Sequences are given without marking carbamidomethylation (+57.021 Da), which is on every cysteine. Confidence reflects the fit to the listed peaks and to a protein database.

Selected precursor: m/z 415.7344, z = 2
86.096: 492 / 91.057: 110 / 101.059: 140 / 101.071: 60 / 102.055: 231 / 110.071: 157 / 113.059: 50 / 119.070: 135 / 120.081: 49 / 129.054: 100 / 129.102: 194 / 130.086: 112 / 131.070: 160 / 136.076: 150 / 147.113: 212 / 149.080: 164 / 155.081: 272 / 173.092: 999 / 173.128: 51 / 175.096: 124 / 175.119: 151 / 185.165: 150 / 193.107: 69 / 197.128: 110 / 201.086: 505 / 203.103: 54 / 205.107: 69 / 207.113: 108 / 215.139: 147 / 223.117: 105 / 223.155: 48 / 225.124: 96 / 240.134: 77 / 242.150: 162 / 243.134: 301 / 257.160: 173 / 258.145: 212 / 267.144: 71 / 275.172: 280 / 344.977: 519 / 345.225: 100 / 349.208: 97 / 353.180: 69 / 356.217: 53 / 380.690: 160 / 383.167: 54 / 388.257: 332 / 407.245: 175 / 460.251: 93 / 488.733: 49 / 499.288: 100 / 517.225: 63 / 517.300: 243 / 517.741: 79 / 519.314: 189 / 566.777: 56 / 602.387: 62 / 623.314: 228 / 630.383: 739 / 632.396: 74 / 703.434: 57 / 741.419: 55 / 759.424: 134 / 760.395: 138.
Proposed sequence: AELEIQK - likely, 70% or AELELQK - unlikely, 30%
The I/L forms fit the peaks equally well.
Precursor neutral mass: 829.454 Da
Fragment annotation for the first candidate:
86.096: 492 imm(L/I) / 91.057: 110 n/a / 101.059: 140 n/a / 101.071: 60 imm(Q) / 102.055: 231 imm(E) / 110.071: 157 n/a / 113.059: 50 n/a / 119.070: 135 n/a / 120.081: 49 n/a / 129.054: 100 n/a / 129.102: 194 y1-H2O / 130.086: 112 y1-NH3 / 131.070: 160 n/a / 136.076: 150 n/a / 147.113: 212 y1 / 149.080: 164 n/a / 155.081: 272 n/a / 173.092: 999 a2 / 173.128: 51 n/a / 175.096: 124 n/a / 175.119: 151 n/a / 185.165: 150 n/a / 193.107: 69 n/a / 197.128: 110 n/a / 201.086: 505 b2 / 203.103: 54 n/a / 205.107: 69 n/a / 207.113: 108 n/a / 215.139: 147 int. EL-CO / 223.117: 105 n/a / 223.155: 48 n/a / 225.124: 96 int. EL-H2O / 240.134: 77 n/a / 242.150: 162 int. IQ / 243.134: 301 int. EL / 257.160: 173 y2-H2O / 258.145: 212 y2-NH3 / 267.144: 71 n/a / 275.172: 280 y2 / 344.977: 519 n/a / 345.225: 100 n/a / 349.208: 97 n/a / 353.180: 69 n/a / 356.217: 53 int. LEI / 380.690: 160 n/a / 383.167: 54 n/a / 388.257: 332 y3 / 407.245: 175 n/a / 460.251: 93 n/a / 488.733: 49 n/a / 499.288: 100 y4-H2O / 517.225: 63 n/a / 517.300: 243 y4 / 517.741: 79 n/a / 519.314: 189 n/a / 566.777: 56 n/a / 602.387: 62 n/a / 623.314: 228 n/a / 630.383: 739 y5 / 632.396: 74 n/a / 703.434: 57 n/a / 741.419: 55 y6-H2O / 759.424: 134 y6 / 760.395: 138 n/a.

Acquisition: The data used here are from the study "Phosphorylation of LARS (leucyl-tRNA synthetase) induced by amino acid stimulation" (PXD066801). The sample was taken from Homo sapiens. Conditions of this sample: strain: HEK293T; material: cells; genotype: overexpression of FLAG-tagged LARS; extract: anti-FLAG affinity purification, in-gel digest of LARS band. Digestion: trypsin. Spectra from Orbitrap Eclipse.